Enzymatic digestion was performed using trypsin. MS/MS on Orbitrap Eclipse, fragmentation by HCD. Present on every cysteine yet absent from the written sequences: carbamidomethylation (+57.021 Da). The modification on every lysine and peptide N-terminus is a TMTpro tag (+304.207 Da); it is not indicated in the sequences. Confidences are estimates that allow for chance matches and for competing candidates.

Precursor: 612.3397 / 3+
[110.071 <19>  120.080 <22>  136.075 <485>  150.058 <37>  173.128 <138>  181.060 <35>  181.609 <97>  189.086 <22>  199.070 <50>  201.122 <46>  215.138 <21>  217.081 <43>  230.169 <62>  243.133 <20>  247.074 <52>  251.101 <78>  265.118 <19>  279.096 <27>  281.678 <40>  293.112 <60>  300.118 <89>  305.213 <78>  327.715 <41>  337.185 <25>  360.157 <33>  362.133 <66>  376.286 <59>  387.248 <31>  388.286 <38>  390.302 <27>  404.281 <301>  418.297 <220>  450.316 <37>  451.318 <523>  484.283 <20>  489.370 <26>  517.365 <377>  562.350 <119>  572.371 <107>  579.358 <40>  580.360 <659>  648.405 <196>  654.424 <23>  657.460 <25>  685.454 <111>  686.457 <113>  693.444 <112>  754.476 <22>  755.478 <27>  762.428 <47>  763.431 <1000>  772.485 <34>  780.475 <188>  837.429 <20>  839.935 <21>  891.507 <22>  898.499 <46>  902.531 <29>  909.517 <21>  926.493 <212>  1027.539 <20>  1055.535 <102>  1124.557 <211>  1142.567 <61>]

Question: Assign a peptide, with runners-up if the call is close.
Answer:
  VIMDYESLEK | very strong

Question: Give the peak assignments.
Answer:
- y1, 451.318
- y2, 580.360
- y3, 693.444
- y4, 780.475
- y5, 909.517
- b1, 404.281
- b2, 517.365
- b3, 648.405
- b4, 763.431
- b5, 926.493
- b6, 1055.535
- b7, 1142.567
- y2-H2O, 562.350
- y2-H2O++, 281.678
- y5-H2O, 891.507
- b7-H2O, 1124.557
- a1, 376.286
- a2, 489.370
- a5, 898.499
- a6, 1027.539
- internal-SL-CO, 173.128
- internal-ES-CO, 189.086
- internal-ES-H2O, 199.070
- internal-SL, 201.122
- internal-LE-CO, 215.138
- internal-ES, 217.081
- internal-LE, 243.133
- internal-MD, 247.074
- internal-DY-CO, 251.101
- internal-YE-CO, 265.118
- internal-DY, 279.096
- internal-YE, 293.112
- internal-IMD, 360.157
- imm(Y), 136.075
- cleaved tag, 305.213

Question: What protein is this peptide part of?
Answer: Purine nucleoside phosphorylase (PNP, P00491), residues 245 to 254.

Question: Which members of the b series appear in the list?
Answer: b1, b2, b3, b4, b5, b6 and b7.